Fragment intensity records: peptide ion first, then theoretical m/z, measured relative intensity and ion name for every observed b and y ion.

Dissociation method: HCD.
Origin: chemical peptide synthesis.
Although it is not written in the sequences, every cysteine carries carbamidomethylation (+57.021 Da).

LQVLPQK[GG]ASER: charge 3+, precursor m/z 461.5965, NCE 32
[1042.564, 30] = y8
[929.480, 330] = y7
[832.427, 90] = y6
[704.369, 190] = y5
[521.786, 80] = y8²⁺
[465.244, 999] = y7²⁺
[462.231, 330] = y4
[454.302, 40] = b4
[416.717, 20] = y6²⁺
[391.194, 140] = y3
[352.688, 20] = y5²⁺
[341.218, 170] = b3
[304.162, 20] = y2
[242.150, 300] = b2
[175.119, 70] = y1

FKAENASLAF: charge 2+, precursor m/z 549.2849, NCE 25
[950.494, 10] = y9
[932.484, 569] = b9
[861.446, 619] = b8
[748.362, 240] = b7
[661.330, 90] = b6
[590.293, 30] = b5
[476.250, 40] = b4
[466.745, 80] = b9²⁺
[437.239, 20] = y4
[431.227, 90] = b8²⁺
[374.685, 60] = b7²⁺
[350.207, 40] = y3
[347.208, 10] = b3
[276.171, 50] = b2
[237.123, 579] = y2
[166.086, 999] = y1

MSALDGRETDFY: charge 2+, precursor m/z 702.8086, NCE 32
[1273.570, 480] = y11
[1223.536, 120] = b11
[1186.537, 539] = y10
[1115.500, 490] = y9
[1076.468, 999] = b10
[1002.416, 929] = y8
[961.441, 60] = b9
[887.389, 749] = y7
[860.393, 50] = b8
[830.368, 40] = y6
[731.350, 60] = b7
[674.267, 280] = y5
[538.737, 30] = b10²⁺
[518.228, 30] = b5
[403.201, 40] = b4
[329.150, 270] = y2
[290.117, 400] = b3
[219.080, 340] = b2
[182.081, 539] = y1

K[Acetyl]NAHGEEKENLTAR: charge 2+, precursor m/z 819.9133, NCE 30
[1283.634, 310] = y11
[1146.575, 999] = y10
[1089.553, 110] = y9
[960.511, 100] = y8
[831.468, 120] = y7
[808.358, 80] = b7
[734.861, 120] = y13²⁺
[703.373, 70] = y6
[679.316, 100] = b6
[677.839, 440] = y12²⁺
[642.321, 759] = y11²⁺
[574.331, 250] = y5
[493.252, 350] = b4
[356.193, 330] = b3
[347.204, 100] = y3
[285.156, 210] = b2
[175.119, 100] = y1

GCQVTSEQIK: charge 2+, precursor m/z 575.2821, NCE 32
[932.505, 410] = y8
[804.446, 589] = y7
[705.378, 999] = y6
[604.330, 330] = y5
[546.234, 40] = b5
[517.298, 110] = y4
[445.186, 100] = b4
[388.255, 140] = y3
[346.118, 460] = b3
[260.197, 200] = y2
[218.059, 599] = b2
[147.113, 240] = y1

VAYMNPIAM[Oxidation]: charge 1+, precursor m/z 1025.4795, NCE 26
[860.433, 210] = b8
[855.374, 70] = y7
[789.396, 170] = b7
[692.311, 50] = y6
[676.312, 100] = b6
[579.260, 130] = b5
[561.270, 200] = y5
[465.217, 20] = b4
[447.227, 999] = y4
[350.174, 20] = y3
[334.176, 50] = b3
[237.090, 80] = y2
[166.053, 20] = y1

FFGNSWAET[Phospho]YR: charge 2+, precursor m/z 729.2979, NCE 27
[1163.452, 999] = y9
[1106.430, 150] = y8
[992.387, 450] = y7
[905.355, 509] = y6
[719.276, 589] = y5
[553.241, 120] = b5
[352.166, 240] = b3
[338.182, 260] = y2
[295.144, 460] = b2
[175.119, 210] = y1

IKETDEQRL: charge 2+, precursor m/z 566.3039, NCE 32
[1018.516, 80] = y8
[890.421, 999] = y7
[761.379, 360] = y6
[660.331, 90] = y5
[587.304, 10] = b5
[545.304, 130] = y4
[509.762, 549] = y8²⁺
[500.757, 70] = b8²⁺
[416.262, 80] = y3
[371.229, 80] = b3
[288.203, 10] = y2
[242.186, 110] = b2

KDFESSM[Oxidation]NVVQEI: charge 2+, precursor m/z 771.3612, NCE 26
[1410.621, 40] = b12
[1281.578, 270] = b11
[1153.519, 999] = b10
[1054.451, 799] = b9
[955.383, 240] = b8
[841.340, 110] = b7
[705.814, 400] = b12²⁺
[694.304, 60] = b6
[641.293, 170] = b11²⁺
[607.272, 100] = b5
[577.263, 150] = b10²⁺
[527.729, 549] = b9²⁺
[520.240, 180] = b4
[488.271, 120] = y4
[478.195, 140] = b8²⁺
[391.198, 100] = b3
[389.203, 410] = y3
[261.145, 250] = y2
[244.129, 60] = b2
[132.102, 300] = y1

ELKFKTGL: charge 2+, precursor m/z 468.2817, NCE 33
[806.513, 20] = y7
[804.461, 90] = b7
[747.440, 10] = b6
[693.429, 759] = y6
[646.392, 20] = b5
[565.334, 999] = y5
[518.297, 80] = b4
[418.266, 589] = y4
[403.760, 240] = y7²⁺
[402.734, 490] = b7²⁺
[374.224, 10] = b6²⁺
[371.229, 50] = b3
[347.218, 569] = y6²⁺
[290.171, 210] = y3
[243.134, 80] = b2
[189.123, 420] = y2
[132.102, 320] = y1

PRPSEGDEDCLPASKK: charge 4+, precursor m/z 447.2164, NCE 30
[983.406, 210] = b9
[868.380, 60] = b8
[803.444, 10] = y7
[739.337, 120] = b7
[643.414, 30] = y6
[624.310, 30] = b6
[610.285, 40] = y11²⁺
[581.774, 10] = y10²⁺
[572.222, 160] = b10²⁺
[567.289, 60] = b5
[530.330, 999] = y5
[492.207, 490] = b9²⁺
[459.739, 20] = y8²⁺
[438.246, 30] = b4
[434.693, 150] = b8²⁺
[433.277, 130] = y4
[402.226, 60] = y7²⁺
[370.172, 120] = b7²⁺
[362.240, 100] = y3
[322.211, 10] = y6²⁺
[284.148, 20] = b5²⁺
[275.208, 40] = y2
[265.668, 260] = y5²⁺
[254.161, 240] = b2
[147.113, 50] = y1